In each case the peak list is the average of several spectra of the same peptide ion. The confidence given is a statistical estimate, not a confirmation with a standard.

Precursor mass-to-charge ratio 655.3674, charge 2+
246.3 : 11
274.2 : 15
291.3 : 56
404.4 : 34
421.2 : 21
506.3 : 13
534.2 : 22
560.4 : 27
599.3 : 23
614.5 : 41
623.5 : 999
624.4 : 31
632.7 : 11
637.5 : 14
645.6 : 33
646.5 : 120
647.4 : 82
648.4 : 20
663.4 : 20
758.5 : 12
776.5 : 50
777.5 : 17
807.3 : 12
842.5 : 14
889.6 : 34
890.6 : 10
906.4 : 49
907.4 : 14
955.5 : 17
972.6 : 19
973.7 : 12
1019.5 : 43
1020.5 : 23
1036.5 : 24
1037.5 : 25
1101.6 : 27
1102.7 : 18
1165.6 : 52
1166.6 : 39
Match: [iTRAQ4plex]-EM[Oxidation]IESGVIK[iTRAQ4plex] (confidence 0.99)
Elemental formula: C51[13C]6H100N12[15N]2O18S
Monoisotopic mass: 1308.7203 Da
Cleavages seen: 7 of 8
Peaks accounted for: 291.3 = y1, 404.4 = y2, 560.4 = y4, 647.4 = y5, 776.5 = y6, 889.6 = y7, 1036.5 = y8, 421.2 = b2, 534.2 = b3, 663.4 = b4, 906.4 = b7, 758.5 = y6-H2O, 506.3 = a3, 646.5 = parent-H2O^2, 648.4 = y5 isotope, 777.5 = y6 isotope, 890.6 = y7 isotope, 907.4 = b7 isotope

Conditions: Species of origin: Arabidopsis thaliana. Dissociation method: CID. Fragment masses are of low resolution, good to about 0.5 m/z.